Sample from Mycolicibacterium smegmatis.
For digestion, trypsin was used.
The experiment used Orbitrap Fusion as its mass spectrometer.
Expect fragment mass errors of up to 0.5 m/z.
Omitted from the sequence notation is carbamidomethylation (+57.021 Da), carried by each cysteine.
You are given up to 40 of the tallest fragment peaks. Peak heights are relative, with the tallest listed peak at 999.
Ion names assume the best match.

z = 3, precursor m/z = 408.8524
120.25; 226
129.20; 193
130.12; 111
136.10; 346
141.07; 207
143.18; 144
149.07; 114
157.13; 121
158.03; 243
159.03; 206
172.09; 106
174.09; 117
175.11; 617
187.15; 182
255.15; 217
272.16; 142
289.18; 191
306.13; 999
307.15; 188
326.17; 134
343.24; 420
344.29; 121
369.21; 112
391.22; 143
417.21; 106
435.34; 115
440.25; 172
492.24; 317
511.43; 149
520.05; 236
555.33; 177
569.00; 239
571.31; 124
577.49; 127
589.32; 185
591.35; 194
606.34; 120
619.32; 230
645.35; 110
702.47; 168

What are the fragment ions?
y(1) +R: 175.11
y(2) +M: 306.13
y(3) +E: 435.34
y(4) +G: 492.24
y(5) +N: 606.34
y(8)²⁺ +RFE: 520.05
y(9)²⁺ +D: 577.49
b(2) +AD: 187.15
b(3) +R: 343.24
b(3)²⁺: 172.09
b(5) +FE: 619.32
y(1)-H2O: 157.13
y(2)-NH3: 289.18
y(3)-H2O: 417.21
b(3)-NH3: 326.17
immonium F: 120.25

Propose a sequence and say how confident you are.
ADRFENGEMR [very high]